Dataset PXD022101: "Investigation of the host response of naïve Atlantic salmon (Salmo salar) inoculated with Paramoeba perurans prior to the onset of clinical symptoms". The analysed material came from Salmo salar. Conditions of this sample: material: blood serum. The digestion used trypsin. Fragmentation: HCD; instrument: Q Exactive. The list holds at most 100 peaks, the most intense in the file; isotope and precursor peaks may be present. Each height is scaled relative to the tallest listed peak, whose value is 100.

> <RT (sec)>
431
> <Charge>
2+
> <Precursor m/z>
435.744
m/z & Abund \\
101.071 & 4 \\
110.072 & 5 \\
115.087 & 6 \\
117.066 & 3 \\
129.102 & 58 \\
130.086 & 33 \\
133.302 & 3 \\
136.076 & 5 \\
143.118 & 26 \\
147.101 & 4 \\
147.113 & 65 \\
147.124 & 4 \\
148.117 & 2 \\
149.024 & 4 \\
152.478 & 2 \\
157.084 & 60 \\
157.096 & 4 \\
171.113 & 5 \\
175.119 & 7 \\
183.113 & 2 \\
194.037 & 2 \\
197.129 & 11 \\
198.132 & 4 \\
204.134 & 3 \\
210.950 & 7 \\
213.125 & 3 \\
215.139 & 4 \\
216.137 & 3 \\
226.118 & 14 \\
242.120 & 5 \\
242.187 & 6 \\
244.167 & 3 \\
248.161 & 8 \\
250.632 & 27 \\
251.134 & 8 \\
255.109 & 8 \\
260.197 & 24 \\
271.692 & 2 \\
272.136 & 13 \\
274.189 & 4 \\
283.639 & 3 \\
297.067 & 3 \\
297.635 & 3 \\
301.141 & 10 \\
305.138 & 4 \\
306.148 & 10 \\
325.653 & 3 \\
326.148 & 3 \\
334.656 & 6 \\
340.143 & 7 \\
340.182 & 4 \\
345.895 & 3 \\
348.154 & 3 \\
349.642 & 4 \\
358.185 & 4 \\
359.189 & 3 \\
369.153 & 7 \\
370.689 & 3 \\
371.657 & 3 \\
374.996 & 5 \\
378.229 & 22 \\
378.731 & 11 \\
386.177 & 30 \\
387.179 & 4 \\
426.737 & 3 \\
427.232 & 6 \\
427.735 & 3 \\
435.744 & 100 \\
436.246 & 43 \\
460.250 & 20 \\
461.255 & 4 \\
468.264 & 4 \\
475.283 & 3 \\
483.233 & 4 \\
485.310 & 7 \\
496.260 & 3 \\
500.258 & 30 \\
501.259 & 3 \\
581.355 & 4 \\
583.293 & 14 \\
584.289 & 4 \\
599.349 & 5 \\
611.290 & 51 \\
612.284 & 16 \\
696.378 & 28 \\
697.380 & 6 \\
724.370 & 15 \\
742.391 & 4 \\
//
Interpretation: DRNPQLK
Estimated confidence: confident
Other contenders: none
Modified residues: none | Theoretical neutral mass: 869.4719 Da | Explained intensity: 60% | Bonds covered: 6 of 6 | Organism: Salmo salar | Order taken from the database: none
Fragment ions: 147.113 y1, 260.197 y2, 485.310 y4, 599.349 y5, 378.229 y6++, 272.136 b2, 386.177 b3, 483.233 b4, 242.120 b4++, 611.290 b5, 306.148 b5++, 724.370 b6, 129.102 y1-H2O, 130.086 y1-NH3, 242.187 y2-H2O, 255.109 b2-NH3, 369.153 b3-NH3, 297.635 b5-NH3++, 358.185 a3, 583.293 a5, 696.378 a6, 426.737 precursor-H2O++, 427.232 precursor-NH3++, 435.744 precursor++, 496.260 internal-RNPQ, 101.071 imm. Q, 148.117 y1 M+1, 378.731 y6++ M+1, 387.179 b3 M+1, 427.735 precursor-NH3++ M+1, 436.246 precursor++ M+1, 697.380 a6 M+1